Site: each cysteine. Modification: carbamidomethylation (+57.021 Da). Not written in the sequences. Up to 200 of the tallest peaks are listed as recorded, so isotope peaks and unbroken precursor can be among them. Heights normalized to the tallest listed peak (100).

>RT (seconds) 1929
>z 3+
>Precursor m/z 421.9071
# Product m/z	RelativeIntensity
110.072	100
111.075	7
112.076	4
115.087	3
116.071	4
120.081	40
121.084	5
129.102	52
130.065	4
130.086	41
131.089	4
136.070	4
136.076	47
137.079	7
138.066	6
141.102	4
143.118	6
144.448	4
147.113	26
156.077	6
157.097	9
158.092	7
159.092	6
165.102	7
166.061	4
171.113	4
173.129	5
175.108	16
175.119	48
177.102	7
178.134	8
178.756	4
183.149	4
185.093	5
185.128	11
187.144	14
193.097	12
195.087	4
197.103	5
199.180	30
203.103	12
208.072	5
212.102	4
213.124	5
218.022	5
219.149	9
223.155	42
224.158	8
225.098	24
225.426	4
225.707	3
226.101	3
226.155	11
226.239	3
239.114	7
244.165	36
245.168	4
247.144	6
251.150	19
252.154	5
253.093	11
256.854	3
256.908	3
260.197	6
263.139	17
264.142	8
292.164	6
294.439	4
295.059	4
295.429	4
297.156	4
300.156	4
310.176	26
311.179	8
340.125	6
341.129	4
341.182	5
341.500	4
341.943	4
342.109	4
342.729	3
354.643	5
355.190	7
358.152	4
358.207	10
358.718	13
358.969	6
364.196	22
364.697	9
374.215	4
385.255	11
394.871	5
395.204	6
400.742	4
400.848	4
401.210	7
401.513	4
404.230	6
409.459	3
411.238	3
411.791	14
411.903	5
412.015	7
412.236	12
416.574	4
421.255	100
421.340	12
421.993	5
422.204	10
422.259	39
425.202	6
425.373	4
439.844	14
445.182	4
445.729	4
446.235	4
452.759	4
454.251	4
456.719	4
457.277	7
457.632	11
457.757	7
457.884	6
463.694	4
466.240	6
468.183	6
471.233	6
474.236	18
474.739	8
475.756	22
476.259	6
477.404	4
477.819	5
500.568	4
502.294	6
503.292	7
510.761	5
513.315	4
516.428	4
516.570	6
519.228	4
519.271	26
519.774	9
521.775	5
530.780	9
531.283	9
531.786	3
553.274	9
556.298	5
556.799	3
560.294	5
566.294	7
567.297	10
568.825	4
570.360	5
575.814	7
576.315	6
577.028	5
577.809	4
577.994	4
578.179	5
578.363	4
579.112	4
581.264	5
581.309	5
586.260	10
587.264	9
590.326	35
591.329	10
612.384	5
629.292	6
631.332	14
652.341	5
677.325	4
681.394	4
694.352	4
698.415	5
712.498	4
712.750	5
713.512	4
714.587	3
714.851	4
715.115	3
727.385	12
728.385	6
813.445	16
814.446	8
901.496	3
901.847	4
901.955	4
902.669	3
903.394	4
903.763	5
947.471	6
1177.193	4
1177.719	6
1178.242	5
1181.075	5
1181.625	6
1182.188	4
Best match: LISHDQLVNPK
Confidence in the match: confident
Mods: none; Elemental formula: C56H94N16O17; Mass error: +0.9 ppm; Explained intensity: 26%; Cleavages seen: 10 of 10; Organism: Phaffia rhodozyma
Peak identities: 147.11 y1, 244.17 y2, 358.21 y3, 457.28 y4, 570.36 y5, 698.42 y6, 813.45 y7, 475.76 y8(2+), 519.27 y9(2+), 575.81 y10(2+), 566.29 b5, 694.35 b6, 129.10 y1-H2O, 130.09 y1-NH3, 226.16 y2-H2O, 341.18 y3-NH3, 681.39 y6-NH3, 510.76 y9-NH3(2+), 567.30 y10-NH3(2+), 677.33 b6-NH3, 199.18 a2, 340.13 internal-SHD, 468.18 internal-SHDQ, 110.07 imm. H, 111.08 imm. H isotope, 131.09 y1-NH3 isotope, 245.17 y2 isotope, 476.26 y8(2+) isotope, 519.77 y9(2+) isotope, 576.32 y10(2+) isotope, 814.45 y7 isotope
Likely co-fragmented peptide: HIGYDHSDKGFDYK/4 at m/z 421.20, with 251.15 b2, 310.18 y2, 425.20 y3, 471.23 b4, 586.26 b5, 629.29 y5

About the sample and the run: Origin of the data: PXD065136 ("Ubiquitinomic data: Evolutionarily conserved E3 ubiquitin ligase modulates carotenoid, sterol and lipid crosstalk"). Sample organism: Phaffia rhodozyma. Conditions of this sample: strain: CBS 6938; material: cells; time: 12 h culture; extract: K-ε-GG ubiquitin remnant peptide enrichment. Cleaved with trypsin. Spectra from Q Exactive HF-X, fragmentation method HCD.